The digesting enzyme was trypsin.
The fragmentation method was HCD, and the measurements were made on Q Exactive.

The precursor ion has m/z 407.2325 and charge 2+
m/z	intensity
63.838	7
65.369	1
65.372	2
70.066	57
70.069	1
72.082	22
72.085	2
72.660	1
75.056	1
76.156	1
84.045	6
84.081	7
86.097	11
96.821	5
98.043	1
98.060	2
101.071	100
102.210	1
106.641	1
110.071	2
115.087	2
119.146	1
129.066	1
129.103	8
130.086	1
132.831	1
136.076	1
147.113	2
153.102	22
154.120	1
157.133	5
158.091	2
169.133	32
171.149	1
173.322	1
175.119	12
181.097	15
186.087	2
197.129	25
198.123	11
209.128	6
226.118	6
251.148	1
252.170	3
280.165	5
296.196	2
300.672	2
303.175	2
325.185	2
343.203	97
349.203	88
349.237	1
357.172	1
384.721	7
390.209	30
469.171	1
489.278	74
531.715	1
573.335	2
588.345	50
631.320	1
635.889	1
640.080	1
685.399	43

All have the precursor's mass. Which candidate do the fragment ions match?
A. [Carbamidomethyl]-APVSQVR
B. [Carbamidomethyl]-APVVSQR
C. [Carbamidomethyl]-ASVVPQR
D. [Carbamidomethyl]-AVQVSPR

Candidate B, [Carbamidomethyl]-APVVSQR. Count of matched b and y ions: 8 for A, 10 for B, 5 for C and 4 for D.

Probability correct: 0.90
Marked peaks: 175.119 = y1 | 303.175 = y2 | 390.209 = y3 | 489.278 = y4 | 588.345 = y5 | 685.399 = y6 | 343.203 = y6++ | 129.066 = b1 | 226.118 = b2 | 325.185 = b3 | 158.091 = y1-NH3 | 101.071 = a1 | 198.123 = a2 | 169.133 = internal PV-CO | 197.129 = internal PV | 296.196 = internal PVV | 70.066 = Imm-P | 72.082 = Imm-V | 84.045 = Imm-Q-NH3